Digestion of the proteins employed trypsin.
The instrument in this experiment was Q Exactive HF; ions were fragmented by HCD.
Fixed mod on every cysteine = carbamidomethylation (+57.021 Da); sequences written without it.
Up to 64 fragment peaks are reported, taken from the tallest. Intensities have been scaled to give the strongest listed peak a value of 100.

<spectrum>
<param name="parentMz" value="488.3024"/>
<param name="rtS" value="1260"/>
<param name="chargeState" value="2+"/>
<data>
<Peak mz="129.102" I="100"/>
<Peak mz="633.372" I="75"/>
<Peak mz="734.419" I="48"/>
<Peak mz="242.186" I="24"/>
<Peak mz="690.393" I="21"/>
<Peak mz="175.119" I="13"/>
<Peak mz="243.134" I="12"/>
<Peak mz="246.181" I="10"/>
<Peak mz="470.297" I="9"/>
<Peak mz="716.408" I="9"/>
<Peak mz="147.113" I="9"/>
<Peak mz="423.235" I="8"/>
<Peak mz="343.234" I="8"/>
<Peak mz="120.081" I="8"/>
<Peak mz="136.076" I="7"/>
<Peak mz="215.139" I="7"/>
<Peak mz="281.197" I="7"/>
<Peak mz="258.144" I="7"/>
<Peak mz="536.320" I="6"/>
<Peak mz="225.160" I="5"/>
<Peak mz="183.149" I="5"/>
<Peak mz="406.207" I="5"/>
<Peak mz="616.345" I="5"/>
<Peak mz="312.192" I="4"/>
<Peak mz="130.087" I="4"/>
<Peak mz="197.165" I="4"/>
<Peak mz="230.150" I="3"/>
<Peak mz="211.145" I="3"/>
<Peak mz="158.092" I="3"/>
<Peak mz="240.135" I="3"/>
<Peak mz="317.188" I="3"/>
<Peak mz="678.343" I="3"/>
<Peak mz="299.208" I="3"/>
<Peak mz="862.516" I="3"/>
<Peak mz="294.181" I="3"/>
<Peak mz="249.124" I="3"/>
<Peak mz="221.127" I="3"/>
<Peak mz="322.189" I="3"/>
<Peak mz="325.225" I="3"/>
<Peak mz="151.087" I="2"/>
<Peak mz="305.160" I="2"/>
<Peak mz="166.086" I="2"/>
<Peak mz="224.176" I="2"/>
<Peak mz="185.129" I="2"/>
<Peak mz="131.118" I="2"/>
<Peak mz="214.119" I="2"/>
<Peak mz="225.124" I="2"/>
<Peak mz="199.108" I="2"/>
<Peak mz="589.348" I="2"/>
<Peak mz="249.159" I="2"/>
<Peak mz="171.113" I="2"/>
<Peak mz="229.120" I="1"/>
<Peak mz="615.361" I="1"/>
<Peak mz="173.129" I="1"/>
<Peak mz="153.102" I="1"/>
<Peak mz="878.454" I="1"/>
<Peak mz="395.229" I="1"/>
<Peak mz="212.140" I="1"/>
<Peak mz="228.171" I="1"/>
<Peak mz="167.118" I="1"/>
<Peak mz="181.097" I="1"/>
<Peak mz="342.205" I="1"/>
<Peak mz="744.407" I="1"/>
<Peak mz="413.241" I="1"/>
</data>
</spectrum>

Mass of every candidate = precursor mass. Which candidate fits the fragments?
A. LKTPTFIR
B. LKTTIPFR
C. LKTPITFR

Best fit: C

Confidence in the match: 99%
Ions assigned: {"y1": 175.119, "y2": 322.189, "y3": 423.235, "y4": 536.320, "y5": 633.372, "y5²⁺": 317.188, "y6": 734.419, "y7": 862.516, "b2": 242.186, "b3": 343.234, "y1-NH3": 158.092, "y2-NH3": 305.160, "y3-NH3": 406.207, "y5-H2O": 615.361, "y5-NH3": 616.345, "y6-H2O": 716.408, "b2-H2O": 224.176, "b2-NH3": 225.160, "b3-H2O": 325.225, "int TP-CO": 171.113, "int TP-H2O": 181.097, "int PI-CO": 183.149, "int TP": 199.108, "int PI": 211.145, "int KT-H2O": 212.140, "int IT": 215.139, "int TF-CO": 221.127, "int KT": 230.150, "int TF": 249.124, "int TPI-H2O": 294.181, "int TPI": 312.192, "int TPIT": 413.241, "imm(F)": 120.081}